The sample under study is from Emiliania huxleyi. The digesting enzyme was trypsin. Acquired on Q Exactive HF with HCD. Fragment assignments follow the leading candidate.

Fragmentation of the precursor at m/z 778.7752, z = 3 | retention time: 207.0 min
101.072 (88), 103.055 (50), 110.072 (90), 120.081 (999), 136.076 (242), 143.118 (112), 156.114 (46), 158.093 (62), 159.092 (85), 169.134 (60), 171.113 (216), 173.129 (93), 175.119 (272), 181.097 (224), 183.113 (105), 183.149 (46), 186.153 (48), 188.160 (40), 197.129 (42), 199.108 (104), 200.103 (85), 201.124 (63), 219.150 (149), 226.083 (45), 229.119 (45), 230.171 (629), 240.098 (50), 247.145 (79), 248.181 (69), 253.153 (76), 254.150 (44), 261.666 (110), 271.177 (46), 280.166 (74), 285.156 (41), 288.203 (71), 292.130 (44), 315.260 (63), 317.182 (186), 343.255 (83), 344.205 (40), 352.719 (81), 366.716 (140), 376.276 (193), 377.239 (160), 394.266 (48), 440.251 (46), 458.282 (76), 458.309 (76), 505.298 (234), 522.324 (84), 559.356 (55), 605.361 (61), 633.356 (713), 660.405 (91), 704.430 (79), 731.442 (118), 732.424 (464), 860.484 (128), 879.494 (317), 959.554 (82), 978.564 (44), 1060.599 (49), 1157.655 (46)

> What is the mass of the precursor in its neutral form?
A neutral mass of 2333.304 Da follows from (m/z − 1.00728) × 3.

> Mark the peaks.
175.119 (y1 +R); 288.203 (y2 +L); 458.309 (y4 +GI); 559.356 (y5 +T); 660.405 (y6 +T); 731.442 (y7 +A); 860.484 (y8 +E); 959.554 (y9 +V); 1060.599 (y10 +T); 1157.655 (y11 +P); 377.239 (b1 +[TMT6plex]-F); 505.298 (b2 +Q); 633.356 (b3 +Q); 732.424 (b4 +V); 879.494 (b5 +F); 978.564 (b6 +V); 158.093 (y1-NH3); 271.177 (y2-NH3); 605.361 (a3); 704.430 (a4); 143.118 (internal-VA-CO); 171.113 (internal-VA); 173.129 (internal-TV-CO); 181.097 (internal-PT-H2O); 183.113 (internal-TV-H2O); 199.108 (internal-PT); 200.103 (internal-AQ); 201.124 (internal-TV); 219.150 (internal-VF-CO); 229.119 (internal-VE); 247.145 (internal-VF); 101.072 (Imm-Q); 120.081 (Imm-F); 230.171 (intact tag)

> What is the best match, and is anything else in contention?
[TMT6plex]-FQQVFVAQPTVEATTGILR (0.99)

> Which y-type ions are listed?
y1, y2, y4, y5, y6, y7, y8, y9, y10 and y11.

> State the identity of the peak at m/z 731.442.
m/z 731.442: y7, the last 7 residues (ATTGILR), charge 1+.

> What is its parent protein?
ATP-dependent chaperone ClpB (EHUX00137_LOCUS20687, A0A7S3SH47), residues 63 to 81 (not unique: other genes encoding it, 1).